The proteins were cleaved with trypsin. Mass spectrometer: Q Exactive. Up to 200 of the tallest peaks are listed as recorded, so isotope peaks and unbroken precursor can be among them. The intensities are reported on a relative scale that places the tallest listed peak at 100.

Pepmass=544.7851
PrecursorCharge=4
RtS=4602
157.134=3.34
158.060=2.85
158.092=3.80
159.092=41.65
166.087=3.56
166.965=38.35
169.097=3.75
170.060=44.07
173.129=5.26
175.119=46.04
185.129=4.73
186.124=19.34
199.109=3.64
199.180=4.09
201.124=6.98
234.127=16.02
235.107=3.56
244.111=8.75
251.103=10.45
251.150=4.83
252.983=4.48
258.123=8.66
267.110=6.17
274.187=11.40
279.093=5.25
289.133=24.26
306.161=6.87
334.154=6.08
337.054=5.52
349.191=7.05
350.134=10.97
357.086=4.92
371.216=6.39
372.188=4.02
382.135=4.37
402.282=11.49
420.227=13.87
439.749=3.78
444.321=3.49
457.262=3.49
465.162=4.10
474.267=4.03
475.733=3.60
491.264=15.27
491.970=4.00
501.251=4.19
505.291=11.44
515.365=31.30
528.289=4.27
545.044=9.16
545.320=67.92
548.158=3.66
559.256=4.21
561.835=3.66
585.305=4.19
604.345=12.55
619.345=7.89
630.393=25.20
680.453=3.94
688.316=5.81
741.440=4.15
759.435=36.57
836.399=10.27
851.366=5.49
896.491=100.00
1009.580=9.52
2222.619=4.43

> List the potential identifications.
WFAGKDYADLLHEDLKVR, high, 99%

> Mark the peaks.
y(1)-17	158.092
imm(W)	159.092
y(1)	175.119
int(GK)	186.124
int(YA)	235.107
int(LH)	251.150
int(HE)	267.110
y(2)	274.187
a(2)	306.161
b(2)	334.154
int(DYA)	350.134
y(6)-18(2+)	371.216
int(AGKD)	372.188
int(HED)	382.135
y(3)	402.282
y(7)-18(2+)	439.749
int(DYAD)	465.162
y(12)(3+)	491.264
y(8)(2+)	505.291
y(4)	515.365
y(9)(2+)	561.835
y(10)(2+)	619.345
y(5)	630.393
y(6)	759.435
b(7)-17	851.366
y(7)	896.491
y(8)	1009.580

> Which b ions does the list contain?
b2.